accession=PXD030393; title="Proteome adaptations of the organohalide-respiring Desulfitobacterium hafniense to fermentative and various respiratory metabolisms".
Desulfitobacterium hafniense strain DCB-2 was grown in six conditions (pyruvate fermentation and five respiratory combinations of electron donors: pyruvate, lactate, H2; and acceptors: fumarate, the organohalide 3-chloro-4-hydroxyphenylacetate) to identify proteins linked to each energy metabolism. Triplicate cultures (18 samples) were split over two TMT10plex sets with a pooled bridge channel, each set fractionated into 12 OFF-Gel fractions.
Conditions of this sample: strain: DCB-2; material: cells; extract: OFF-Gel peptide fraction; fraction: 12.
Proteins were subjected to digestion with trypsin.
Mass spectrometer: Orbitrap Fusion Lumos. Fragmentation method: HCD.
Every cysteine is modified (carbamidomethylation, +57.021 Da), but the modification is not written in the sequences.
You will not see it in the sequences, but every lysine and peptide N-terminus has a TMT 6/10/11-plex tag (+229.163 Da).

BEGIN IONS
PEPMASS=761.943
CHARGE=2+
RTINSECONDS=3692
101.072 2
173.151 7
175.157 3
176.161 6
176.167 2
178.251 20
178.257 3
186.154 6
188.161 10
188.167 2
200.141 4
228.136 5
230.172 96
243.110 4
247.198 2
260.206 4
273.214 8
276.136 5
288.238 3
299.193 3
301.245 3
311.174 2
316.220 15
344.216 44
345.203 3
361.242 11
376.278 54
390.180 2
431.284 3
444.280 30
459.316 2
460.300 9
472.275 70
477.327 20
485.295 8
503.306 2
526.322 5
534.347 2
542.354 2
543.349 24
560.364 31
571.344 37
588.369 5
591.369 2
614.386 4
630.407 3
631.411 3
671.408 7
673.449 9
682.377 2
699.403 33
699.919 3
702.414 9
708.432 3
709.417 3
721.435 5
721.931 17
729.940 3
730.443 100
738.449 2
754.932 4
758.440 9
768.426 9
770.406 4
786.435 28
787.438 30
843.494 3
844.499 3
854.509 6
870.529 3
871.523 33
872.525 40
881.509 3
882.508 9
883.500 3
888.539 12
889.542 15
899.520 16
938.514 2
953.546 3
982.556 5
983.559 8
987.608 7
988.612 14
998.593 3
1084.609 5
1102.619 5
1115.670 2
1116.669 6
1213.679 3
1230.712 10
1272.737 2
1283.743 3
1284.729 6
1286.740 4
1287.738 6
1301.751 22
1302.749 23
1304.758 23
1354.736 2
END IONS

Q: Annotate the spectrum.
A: 376.278 (y1 +K) | 477.327 (y2 +T) | 344.216 (b1 +N) | 472.275 (b2 +Q) | 571.344 (b3 +V) | 699.403 (b4 +Q) | 786.435 (b5 +S) | 899.520 (b6 +I) | 459.316 (y2-H2O) | 460.300 (y2-NH3) | 560.364 (y3-CH4SO) | 673.449 (y4-CH4SO) | 888.539 (y6-CH4SO) | 987.608 (y7-CH4SO) | 1115.670 (y8-CH4SO) | 682.377 (b4-NH3) | 768.426 (b5-H2O) | 881.509 (b6-H2O) | 982.556 (b7-CH4SO) | 316.220 (a1) | 444.280 (a2) | 543.349 (a3) | 671.408 (a4) | 758.440 (a5) | 871.523 (a6) | 729.940 (p-CH4SO²⁺) | 101.072 (immonium Q) | 230.172 (intact tag)

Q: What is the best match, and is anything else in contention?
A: NQVQSIM[Oxidation]TK
Est. probability: 99%